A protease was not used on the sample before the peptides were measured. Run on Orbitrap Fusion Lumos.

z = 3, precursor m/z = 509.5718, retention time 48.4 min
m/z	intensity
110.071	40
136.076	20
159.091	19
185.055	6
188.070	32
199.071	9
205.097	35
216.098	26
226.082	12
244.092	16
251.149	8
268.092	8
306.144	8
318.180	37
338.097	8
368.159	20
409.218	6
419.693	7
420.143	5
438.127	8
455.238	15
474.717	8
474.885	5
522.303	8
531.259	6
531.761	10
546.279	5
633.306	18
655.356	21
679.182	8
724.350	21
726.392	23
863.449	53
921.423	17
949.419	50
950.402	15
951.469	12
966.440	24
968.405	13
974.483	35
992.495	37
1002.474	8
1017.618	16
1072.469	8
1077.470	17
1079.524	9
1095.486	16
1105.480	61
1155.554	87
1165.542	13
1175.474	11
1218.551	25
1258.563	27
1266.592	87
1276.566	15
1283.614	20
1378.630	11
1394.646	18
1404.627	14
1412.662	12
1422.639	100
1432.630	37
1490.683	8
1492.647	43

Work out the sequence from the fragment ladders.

The 3+ precursor ion, m/z 509.5718, has neutral mass 1525.694 Da.

y ions read from the C-terminal end; the starting point is water plus a proton (19.018):
y1 205.097: +186.079 = W
y2 318.180: +113.083 = L/I
y3 455.238: +137.058 = H
y5 655.356: +200.118 = tentatively L/I + S, or T + V, order unknown
y6 726.392: +71.036 = A
y7 863.449: +137.057 = H
y8 992.495: +129.046 = E
y9 1155.554: +163.059 = Y
y10 1283.614: +128.060 = Q
y11 1412.662: +129.048 = E
From the last y ion to the intact peptide (MH+): 114.04 = N

The b series is read from the N-terminus and starts from a proton (1.007):
b2 244.092: +243.085 = tentatively D + Q, or E + N, or G + W, order unknown
b? 1072.469: +828.377 = residues not identified by this step
From: last b ion; to: whole peptide (MH+ - H2O); difference: 436.22 = residues not identified by this step

The steps fix NEQYEHA(200.118 Da)HLW, where a mass stands for residues that they leave open. Leu and Ile weigh the same, so both are written L.

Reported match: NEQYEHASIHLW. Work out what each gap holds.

Gap 200.118 -> SI (200.116)
The peptide's calculated mass is 1525.695 Da.

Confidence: 0.99
Explained peaks:
110.07  immonium H
136.08  immonium Y
159.09  immonium W
205.10  y1
216.10  a2
226.08  b2-H2O
244.09  b2
251.15  internal-IH
318.18  y2
409.22  internal-HASI
455.24  y3
633.31  y10-H2O^2
655.36  y5
726.39  y6
863.45  y7
974.48  y8-H2O
992.50  y8
1072.47  b9
1155.55  y9
1266.59  y10-NH3
1283.61  y10
1394.65  y11-H2O
1412.66  y11